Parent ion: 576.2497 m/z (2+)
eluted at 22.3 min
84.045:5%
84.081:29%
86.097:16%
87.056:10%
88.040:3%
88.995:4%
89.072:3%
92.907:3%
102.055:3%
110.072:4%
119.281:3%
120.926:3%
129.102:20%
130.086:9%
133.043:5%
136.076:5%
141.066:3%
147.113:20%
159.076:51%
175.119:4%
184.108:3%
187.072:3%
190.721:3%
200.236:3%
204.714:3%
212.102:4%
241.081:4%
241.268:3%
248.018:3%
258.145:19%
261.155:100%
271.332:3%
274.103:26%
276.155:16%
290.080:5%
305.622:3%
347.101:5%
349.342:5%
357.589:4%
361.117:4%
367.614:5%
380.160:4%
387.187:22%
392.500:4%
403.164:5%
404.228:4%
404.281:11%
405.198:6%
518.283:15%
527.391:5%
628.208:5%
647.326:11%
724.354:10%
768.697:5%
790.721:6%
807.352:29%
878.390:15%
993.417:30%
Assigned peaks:
- 84.045: imm. E-H2O
- 84.081: imm. K-NH3
- 86.097: imm. L/I
- 88.040: imm. D
- 102.055: imm. E
- 129.102: y1-H2O+
- 130.086: y1-NH3+
- 133.043: imm. C(cam)
- 141.066: b2-H2O+
- 147.113: y1+
- 159.076: b2+
- 187.072: internal AD
- 258.145: y2-H2O+
- 274.103: b3+
- 276.155: y2+
- 290.080: internal C[Carbamidomethyl]E
- 347.101: internal DAC[Carbamidomethyl]
- 361.117: internal AC[Carbamidomethyl]E
- 387.187: y3-H2O+
- 403.164: internal C[Carbamidomethyl]EI
- 405.198: y3+
- 518.283: y4+
- 647.326: y5+
- 807.352: y6+
- 878.390: y7+
- 993.417: y8+
Proposed sequence: SADAC[Carbamidomethyl]EIEEK, probability 99%
Calculated mass: 1150.4812 Da
Error: +3.1 ppm
Matched intensity: 61%
From protein: Gamma-soluble NSF attachment protein (A0A3Q0KFW4)
Protein's organism: Schistosoma mansoni
Observed mass: 1150.485 Da

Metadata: The sample material stems from Schistosoma mansoni. Sample details: material: esophageal fragment; time: adult, 45 days after mouse infection. The peptides result from digestion with trypsin.